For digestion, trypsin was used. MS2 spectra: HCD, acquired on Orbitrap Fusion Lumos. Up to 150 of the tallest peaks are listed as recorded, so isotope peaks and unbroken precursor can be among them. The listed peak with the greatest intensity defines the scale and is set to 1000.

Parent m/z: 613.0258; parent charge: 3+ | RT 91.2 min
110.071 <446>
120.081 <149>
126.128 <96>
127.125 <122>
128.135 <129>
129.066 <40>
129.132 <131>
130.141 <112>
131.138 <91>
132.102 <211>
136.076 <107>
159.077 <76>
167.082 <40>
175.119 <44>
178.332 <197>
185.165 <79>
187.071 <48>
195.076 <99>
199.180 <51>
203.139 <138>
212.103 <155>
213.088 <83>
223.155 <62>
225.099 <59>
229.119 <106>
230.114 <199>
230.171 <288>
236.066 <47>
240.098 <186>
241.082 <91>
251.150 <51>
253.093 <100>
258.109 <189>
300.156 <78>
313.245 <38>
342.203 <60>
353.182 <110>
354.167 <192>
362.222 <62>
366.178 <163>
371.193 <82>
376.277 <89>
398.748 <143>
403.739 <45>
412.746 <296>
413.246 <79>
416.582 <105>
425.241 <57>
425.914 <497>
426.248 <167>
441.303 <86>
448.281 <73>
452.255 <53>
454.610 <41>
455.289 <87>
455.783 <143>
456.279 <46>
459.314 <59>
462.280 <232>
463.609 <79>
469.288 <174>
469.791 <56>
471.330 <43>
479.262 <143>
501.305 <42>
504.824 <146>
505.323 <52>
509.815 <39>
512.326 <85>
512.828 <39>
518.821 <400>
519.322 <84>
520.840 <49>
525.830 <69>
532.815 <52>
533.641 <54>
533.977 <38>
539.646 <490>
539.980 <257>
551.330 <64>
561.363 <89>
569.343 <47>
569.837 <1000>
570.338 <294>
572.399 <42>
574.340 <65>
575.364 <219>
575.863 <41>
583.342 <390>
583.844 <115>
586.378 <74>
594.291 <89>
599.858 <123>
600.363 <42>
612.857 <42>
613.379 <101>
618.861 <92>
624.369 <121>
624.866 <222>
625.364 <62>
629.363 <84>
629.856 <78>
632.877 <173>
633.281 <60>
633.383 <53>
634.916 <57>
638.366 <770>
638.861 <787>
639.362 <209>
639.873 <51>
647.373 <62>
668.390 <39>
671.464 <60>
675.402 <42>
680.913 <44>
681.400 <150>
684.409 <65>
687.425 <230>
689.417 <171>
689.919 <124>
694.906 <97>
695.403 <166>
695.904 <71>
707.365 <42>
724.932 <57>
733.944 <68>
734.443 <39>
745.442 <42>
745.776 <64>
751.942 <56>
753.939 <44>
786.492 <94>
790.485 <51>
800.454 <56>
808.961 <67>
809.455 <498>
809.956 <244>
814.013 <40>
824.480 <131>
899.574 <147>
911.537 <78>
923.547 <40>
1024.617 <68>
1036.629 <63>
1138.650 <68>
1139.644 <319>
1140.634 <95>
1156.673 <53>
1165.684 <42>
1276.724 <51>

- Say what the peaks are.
  132.102 y1 +L
203.139 y2 +A
681.400 y6
684.409 y10 2+
733.944 y11 2+ +V
790.485 y12 2+ +L
570.338 y13 3+ +E
258.109 b2 +QE
371.193 b3 +L
1156.673 b8
647.373 b9 2+ +H
300.156 y3-H2O
675.402 y10-H2O 2+
724.932 y11-H2O 2+
240.098 b2-H2O
241.082 b2-NH3
353.182 b3-H2O
354.167 b3-NH3
452.255 b4-H2O
911.537 b6-NH3
455.783 b6-H2O 2+
456.279 b6-NH3 2+
1024.617 b7-NH3
512.326 b7-H2O 2+
1139.644 b8-NH3
569.837 b8-H2O 2+
638.366 b9-H2O 2+
638.861 b9-NH3 2+
694.906 b10-H2O 2+
695.403 b10-NH3 2+
751.942 b11-NH3 2+
808.961 b12-H2O 2+
809.455 b12-NH3 2+
230.114 a2
159.077 int DA-CO
187.071 int DA
223.155 int HI-CO
225.099 int DH-CO
229.119 int ID
251.150 int HI
253.093 int DH
342.203 int ELV
366.178 int IDH
441.303 int TK(+229.16)-H2O
459.314 int TK(+229.16)
479.262 int IDHI
572.399 int TK(+229.16)I
586.378 int K(+229.16)ID
671.464 int LVTK(+229.16)
687.425 int TK(+229.16)ID
110.071 imm(H)
230.171 tag ion
126.128 tag reporter
127.125 tag reporter
128.135 tag reporter
129.132 tag reporter
130.141 tag reporter
131.138 tag reporter
512.828 b7-H2O 2+ M+1
639.362 b9-NH3 2+ M+1
695.904 b10-NH3 2+ M+1
734.443 y11 2+ M+1
809.956 b12-NH3 2+ M+1

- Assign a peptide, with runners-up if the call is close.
  QELVTK(+229.16)IDHILDAL, 0.99